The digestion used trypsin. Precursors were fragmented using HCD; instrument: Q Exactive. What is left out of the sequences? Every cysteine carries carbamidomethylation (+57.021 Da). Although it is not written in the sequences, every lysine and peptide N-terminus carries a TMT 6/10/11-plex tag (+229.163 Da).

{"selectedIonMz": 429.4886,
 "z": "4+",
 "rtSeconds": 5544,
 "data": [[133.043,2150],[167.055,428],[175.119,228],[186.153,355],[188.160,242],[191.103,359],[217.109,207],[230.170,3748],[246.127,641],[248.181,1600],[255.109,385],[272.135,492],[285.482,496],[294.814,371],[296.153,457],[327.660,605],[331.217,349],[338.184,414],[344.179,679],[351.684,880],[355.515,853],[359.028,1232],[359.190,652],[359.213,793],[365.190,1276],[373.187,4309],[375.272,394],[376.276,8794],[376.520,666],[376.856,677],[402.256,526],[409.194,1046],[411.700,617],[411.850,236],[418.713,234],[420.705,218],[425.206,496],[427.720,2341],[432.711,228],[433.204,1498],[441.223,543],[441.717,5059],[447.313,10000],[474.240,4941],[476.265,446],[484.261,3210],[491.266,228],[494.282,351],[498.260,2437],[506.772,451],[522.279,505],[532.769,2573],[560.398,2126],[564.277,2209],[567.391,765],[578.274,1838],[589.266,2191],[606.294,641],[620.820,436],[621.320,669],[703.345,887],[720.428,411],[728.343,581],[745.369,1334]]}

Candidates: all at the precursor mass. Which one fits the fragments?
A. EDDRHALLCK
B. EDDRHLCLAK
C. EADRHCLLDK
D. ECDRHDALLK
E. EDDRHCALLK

B. Matched fragment ions of the b and y series: 8 for A, 13 for B, 2 for C, 2 for D and 8 for E.

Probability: 99%
Assigned peaks:
* 133.043 = C(cam) immonium
* 230.170 = intact tag
* 272.135 = int. DR
* 294.814 = b5+++
* 331.217 = a1+
* 359.213 = b1+
* 373.187 = b4++
* 376.276 = y1+
* 409.194 = int. DRH
* 432.711 = b5-H2O++
* 433.204 = b5-NH3++
* 441.717 = b5++
* 447.313 = y2+
* 474.240 = b2+
* 498.260 = b6++
* 522.279 = int. DRHL
* 560.398 = y3+
* 578.274 = b7++
* 589.266 = b3+
* 720.428 = y4+
* 728.343 = b4-NH3+
* 745.369 = b4+